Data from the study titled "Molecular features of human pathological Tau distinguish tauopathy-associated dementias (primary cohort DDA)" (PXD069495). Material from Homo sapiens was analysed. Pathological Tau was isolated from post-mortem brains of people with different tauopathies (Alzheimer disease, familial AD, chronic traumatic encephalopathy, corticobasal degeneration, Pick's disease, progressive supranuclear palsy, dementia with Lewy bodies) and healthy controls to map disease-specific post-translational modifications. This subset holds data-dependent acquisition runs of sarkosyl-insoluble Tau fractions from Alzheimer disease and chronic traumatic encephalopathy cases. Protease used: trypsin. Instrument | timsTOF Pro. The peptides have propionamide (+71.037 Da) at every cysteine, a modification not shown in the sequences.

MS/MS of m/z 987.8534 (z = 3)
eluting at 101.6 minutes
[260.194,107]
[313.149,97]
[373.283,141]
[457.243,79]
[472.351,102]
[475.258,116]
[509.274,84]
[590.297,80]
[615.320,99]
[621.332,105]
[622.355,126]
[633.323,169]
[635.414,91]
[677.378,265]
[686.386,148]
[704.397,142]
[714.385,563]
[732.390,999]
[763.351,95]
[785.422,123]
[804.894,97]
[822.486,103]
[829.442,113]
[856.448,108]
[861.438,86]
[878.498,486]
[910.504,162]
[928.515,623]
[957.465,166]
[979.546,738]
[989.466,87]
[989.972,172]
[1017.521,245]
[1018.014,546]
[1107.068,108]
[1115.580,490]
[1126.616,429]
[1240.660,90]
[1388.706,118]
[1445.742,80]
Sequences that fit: {"EKFDLVPVPTNLYGDFFTGDAYVILK": "secure, 99%"}
Modifications: none
Molecular formula: C142H209N29O40
Calculated monoisotopic mass: 2960.5212 Da
Mass error: +5.8 ppm
Bond coverage: 15 of 25
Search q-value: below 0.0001
From protein: Gelsolin (GSN, P06396)
Measured neutral mass: 2960.538 Da
Order not fixed by the main ion series: E1-L5, P9-T10, D15-F17, G19-A21, L25-K26
Annotated peaks:
b6: 732.39
y9: 979.55
b8: 928.52
b6-H2O: 714.39
y18^2+i: 1018.01
y20^2: 1115.58
y8: 878.50
b10: 1126.62
b12^2: 677.38
y18^2: 1017.52
b5: 633.32
b8-H2O: 910.50
a6: 704.40
y3: 373.28
internal PVPTNL: 622.36
y12: 1388.71
internal FDLV: 475.26
b7: 829.44
y20-NH3^2: 1107.07
y2: 260.19
y4: 472.35
b5-H2O: 615.32
internal PTN: 313.15
y14^2: 804.89
y5: 635.41
b11: 1240.66
y15^2: 861.44
internal PVPTN: 509.27
y13: 1445.74